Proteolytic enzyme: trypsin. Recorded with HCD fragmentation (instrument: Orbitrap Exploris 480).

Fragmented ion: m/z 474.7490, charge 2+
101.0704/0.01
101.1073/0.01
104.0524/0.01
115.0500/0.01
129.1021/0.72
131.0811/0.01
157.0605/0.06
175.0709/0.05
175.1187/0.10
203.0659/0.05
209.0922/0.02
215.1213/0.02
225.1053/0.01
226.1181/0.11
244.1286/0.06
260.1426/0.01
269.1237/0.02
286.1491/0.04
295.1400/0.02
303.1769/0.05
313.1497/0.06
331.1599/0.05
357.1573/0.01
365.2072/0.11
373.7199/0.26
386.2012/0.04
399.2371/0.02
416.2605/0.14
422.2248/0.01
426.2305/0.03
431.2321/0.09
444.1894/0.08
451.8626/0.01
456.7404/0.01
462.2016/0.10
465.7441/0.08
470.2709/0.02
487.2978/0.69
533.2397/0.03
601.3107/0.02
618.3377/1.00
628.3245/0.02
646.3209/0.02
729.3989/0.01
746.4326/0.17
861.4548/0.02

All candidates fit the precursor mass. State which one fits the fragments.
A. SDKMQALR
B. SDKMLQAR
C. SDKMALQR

C
The b and y ion matches total 10 for A, 10 for B and 14 for C.

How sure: 99%
What each peak is: {"618.3377": "y5", "487.2978": "y4", "373.7199": "y6^2+", "746.4326": "y6", "416.2605": "y3", "365.2072": "y6-NH3^2+", "462.2016": "b4", "175.1187": "y1", "431.2321": "y7^2+", "465.7441": "parent-H2O^2+", "444.1894": "b4-H2O", "313.1497": "b3-H2O", "244.1286": "int. DK", "331.1599": "b3", "303.1769": "y2", "175.0709": "a2", "203.0659": "b2", "286.1491": "y2-NH3", "533.2397": "b5", "601.3107": "y5-NH3", "646.3209": "b6", "470.2709": "y4-NH3", "399.2371": "y3-NH3", "861.4548": "y7", "104.0524": "M immonium", "101.1073": "K immonium", "422.2248": "y7-H2O^2+", "260.1426": "int. KM", "101.0704": "Q immonium", "729.3989": "y6-NH3"}